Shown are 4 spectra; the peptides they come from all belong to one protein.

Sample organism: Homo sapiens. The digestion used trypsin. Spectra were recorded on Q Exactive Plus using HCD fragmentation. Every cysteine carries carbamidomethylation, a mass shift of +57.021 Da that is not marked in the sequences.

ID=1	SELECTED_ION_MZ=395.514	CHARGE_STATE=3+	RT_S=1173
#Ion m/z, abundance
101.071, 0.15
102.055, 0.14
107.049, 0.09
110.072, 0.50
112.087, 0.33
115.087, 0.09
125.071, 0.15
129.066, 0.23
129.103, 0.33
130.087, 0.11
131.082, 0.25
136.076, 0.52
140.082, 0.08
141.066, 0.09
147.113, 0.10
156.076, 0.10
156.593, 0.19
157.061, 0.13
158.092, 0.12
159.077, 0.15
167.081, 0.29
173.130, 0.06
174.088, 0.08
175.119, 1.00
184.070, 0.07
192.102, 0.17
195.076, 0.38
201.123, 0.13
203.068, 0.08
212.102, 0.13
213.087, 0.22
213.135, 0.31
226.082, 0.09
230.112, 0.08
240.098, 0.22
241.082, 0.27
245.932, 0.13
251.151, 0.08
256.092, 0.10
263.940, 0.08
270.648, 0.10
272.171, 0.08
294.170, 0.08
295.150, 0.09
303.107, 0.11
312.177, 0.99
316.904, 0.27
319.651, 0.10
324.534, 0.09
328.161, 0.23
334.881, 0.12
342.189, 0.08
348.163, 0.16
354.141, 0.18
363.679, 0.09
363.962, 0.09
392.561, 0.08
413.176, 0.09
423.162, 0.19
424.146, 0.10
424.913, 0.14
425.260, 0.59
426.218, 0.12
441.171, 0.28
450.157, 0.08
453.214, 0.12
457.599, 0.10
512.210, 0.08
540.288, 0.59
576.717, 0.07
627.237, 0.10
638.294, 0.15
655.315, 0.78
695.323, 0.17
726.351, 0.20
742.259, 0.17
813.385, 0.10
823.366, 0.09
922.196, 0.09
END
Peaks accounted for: 101.071: a1; 102.055: imm(E); 110.072: imm(H); 112.087: imm(R-NH3); 131.082: SA-CO internal; 141.066: SA-H2O internal; 156.593: y2 2+; 158.092: y1-NH3; 159.077: SA internal; 175.119: y1; 213.135: y3 2+; 230.112: a2; 240.098: b2-H2O; 241.082: b2-NH3; 251.151: LH internal; 270.648: y4 2+; 294.170: y2-H2O; 295.150: y2-NH3; 312.177: y2; 319.651: y5-NH3 2+; 328.161: y5 2+; 354.141: b3-H2O; 363.679: y6 2+; 425.260: y3; 441.171: b4-H2O; 512.210: b5-H2O; 540.288: y4; 627.237: b6-H2O; 638.294: y5-NH3; 655.315: y5; 726.351: y6; 742.259: b7-H2O; 813.385: y7
Possible identities:
  QENSADDLHR (confidence 99%)

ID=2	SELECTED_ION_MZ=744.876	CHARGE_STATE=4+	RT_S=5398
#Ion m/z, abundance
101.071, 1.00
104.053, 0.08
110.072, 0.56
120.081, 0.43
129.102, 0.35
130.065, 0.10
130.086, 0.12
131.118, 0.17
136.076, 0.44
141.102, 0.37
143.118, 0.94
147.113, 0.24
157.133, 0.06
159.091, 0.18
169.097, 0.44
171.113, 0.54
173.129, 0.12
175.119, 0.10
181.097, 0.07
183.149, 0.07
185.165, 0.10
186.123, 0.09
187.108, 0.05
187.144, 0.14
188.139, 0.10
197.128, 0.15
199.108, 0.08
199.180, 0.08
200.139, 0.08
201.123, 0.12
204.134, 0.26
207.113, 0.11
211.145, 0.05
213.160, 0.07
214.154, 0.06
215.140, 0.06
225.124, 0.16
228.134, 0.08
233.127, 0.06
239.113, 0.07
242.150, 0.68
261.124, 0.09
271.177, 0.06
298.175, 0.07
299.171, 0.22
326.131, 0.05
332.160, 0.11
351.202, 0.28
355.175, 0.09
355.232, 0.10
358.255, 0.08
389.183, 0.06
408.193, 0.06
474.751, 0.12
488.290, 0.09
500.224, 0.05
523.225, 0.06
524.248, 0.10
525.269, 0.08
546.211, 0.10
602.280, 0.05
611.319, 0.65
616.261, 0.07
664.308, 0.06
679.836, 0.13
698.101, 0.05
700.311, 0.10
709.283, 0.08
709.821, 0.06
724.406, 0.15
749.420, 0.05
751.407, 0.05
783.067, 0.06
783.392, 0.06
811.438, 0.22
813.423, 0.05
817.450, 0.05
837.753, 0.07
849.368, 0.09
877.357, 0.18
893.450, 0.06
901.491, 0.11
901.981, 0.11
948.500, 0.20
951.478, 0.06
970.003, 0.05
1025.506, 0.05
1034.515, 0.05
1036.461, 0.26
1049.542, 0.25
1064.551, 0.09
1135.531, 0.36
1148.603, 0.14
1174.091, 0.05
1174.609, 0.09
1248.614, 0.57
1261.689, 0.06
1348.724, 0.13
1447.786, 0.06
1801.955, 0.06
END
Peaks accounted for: 101.071: imm(Q); 104.053: imm(M); 110.072: imm(H); 120.081: imm(F); 129.102: y1-H2O; 130.086: y1-NH3; 136.076: imm(Y); 141.102: PA-CO internal; 143.118: a2; 147.113: y1; 159.091: imm(W); 169.097: PA internal; 171.113: b2; 173.129: SL-CO internal; 183.149: LP-CO internal; 185.165: LV-CO internal; 186.123: y2-H2O; 187.108: y2-NH3; 201.123: SL internal; 204.134: y2; 211.145: LP internal; 213.160: LV internal; 214.154: LQ-CO internal; 233.127: PY-CO internal; 239.113: TH internal; 242.150: LQ internal; 261.124: PY internal; 271.177: a3; 298.175: SLP internal; 299.171: b3; 326.131: GMH internal; 332.160: PAY internal; 351.202: y3; 355.175: PAW internal; 389.183: PAYG internal; 408.193: PYF internal; 474.751: y8 2+; 525.269: y9 2+; 611.319: y5; 724.406: y6; 783.067: y21 3+; 811.438: y7; 817.450: y14 2+; 893.450: y24 3+; 901.491: y16 2+; 948.500: y8; 970.003: y17 2+; 1049.542: y9; 1148.603: y10; 1174.091: y21 2+; 1174.609: b22-H2O 2+; 1261.689: y11; 1348.724: y12; 1447.786: y13; 1801.955: y16
Possible identities:
  GLQPAYGYGMHPAWVSLVTHSLPYFGK (confidence 99%)

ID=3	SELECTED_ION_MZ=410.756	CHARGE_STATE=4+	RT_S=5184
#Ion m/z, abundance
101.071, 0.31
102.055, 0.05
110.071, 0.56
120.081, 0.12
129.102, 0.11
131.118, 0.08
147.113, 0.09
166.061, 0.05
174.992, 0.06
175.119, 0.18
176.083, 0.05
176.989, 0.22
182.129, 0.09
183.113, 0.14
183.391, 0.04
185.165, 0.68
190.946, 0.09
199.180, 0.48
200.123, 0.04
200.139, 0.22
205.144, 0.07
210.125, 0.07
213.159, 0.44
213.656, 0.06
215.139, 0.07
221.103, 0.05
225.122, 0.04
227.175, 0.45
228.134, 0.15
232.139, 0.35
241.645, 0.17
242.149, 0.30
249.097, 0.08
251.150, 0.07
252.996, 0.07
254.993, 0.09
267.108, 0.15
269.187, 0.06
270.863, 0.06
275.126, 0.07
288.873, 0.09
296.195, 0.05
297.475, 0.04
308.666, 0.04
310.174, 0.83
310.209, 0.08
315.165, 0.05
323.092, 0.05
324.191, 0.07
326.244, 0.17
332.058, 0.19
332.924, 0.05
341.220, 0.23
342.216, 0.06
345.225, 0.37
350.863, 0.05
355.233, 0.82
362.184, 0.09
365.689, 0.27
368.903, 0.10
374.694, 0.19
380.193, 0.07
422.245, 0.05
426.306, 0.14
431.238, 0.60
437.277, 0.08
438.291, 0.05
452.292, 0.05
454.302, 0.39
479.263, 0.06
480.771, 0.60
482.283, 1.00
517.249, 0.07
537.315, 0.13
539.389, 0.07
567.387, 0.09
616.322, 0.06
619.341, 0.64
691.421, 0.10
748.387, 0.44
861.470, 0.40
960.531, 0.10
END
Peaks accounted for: 101.071: imm(Q); 102.055: imm(E); 110.071: imm(H); 175.119: y1; 185.165: VL-CO internal; 199.180: a2; 200.139: QV-CO internal; 213.159: VL internal; 227.175: b2; 228.134: QV internal; 232.139: y2; 241.645: y4 2+; 242.149: LQ internal; 249.097: EH-H2O internal; 251.150: HL internal; 267.108: EH internal; 275.126: HH internal; 310.174: y5 2+; 326.244: VLI internal; 341.220: LQV internal; 345.225: y3; 355.233: b3; 362.184: LEH-H2O internal; 365.689: y6-H2O 2+; 374.694: y6 2+; 380.193: LEH internal; 426.306: a4; 431.238: y7 2+; 437.277: b4-NH3; 454.302: b4; 479.263: VLEH internal; 480.771: y8 2+; 482.283: y4; 517.249: LEHH internal; 537.315: y9 2+; 539.389: a5; 567.387: b5; 619.341: y5; 748.387: y6; 861.470: y7; 960.531: y8
Possible identities:
  LLQVLIVLEHHLGR (confidence 99%)

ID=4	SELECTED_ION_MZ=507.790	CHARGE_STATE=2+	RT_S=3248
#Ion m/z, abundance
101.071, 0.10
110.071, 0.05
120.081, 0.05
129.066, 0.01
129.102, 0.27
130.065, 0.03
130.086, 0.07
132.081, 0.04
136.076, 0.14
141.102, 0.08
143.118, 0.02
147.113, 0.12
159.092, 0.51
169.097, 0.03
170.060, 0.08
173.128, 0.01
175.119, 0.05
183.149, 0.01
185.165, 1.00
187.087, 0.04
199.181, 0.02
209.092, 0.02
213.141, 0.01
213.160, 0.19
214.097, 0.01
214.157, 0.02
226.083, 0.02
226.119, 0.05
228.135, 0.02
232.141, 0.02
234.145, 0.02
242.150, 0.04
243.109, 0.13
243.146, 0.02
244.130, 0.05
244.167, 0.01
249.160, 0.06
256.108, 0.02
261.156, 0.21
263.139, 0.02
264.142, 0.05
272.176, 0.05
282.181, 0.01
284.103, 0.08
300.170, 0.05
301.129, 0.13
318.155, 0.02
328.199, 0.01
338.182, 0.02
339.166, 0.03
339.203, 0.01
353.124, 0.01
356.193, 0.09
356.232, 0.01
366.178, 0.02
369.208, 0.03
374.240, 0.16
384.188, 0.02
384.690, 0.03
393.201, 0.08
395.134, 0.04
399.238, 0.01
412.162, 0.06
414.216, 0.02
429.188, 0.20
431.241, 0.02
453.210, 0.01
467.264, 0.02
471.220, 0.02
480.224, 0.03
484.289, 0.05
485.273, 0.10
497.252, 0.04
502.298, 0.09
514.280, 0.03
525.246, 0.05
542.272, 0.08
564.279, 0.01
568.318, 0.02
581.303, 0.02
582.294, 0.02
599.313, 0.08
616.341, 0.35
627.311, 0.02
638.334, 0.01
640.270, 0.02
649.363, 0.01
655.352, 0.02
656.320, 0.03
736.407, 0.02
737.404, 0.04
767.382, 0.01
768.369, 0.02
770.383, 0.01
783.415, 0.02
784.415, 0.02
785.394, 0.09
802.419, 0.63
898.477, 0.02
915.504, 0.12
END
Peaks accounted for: 101.071: imm(Q); 129.102: y1-H2O; 130.086: y1-NH3; 147.113: y1; 159.092: imm(W); 185.165: a2; 213.160: b2; 214.157: QL-CO internal; 228.135: LN internal; 242.150: QL internal; 243.109: NQ internal; 243.146: y2-H2O; 244.130: y2-NH3; 261.156: y2; 272.176: LW-CO internal; 300.170: LW internal; 301.129: WN internal; 356.193: NQL internal; 356.232: y3-H2O; 374.240: y3; 393.201: y6-NH3 2+; 399.238: b3; 414.216: LWN internal; 429.188: WNQ internal; 484.289: y4-H2O; 485.273: y4-NH3; 502.298: y4; 542.272: LWNQ internal; 599.313: y5-NH3; 616.341: y5; 736.407: b6-H2O; 737.404: b6-NH3; 785.394: y6-NH3; 802.419: y6; 898.477: y7-NH3; 915.504: y7
Possible identities:
  VLWNQLNK (confidence 99%)

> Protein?
Protein DOP1B (DOP1B, Q9Y3R5).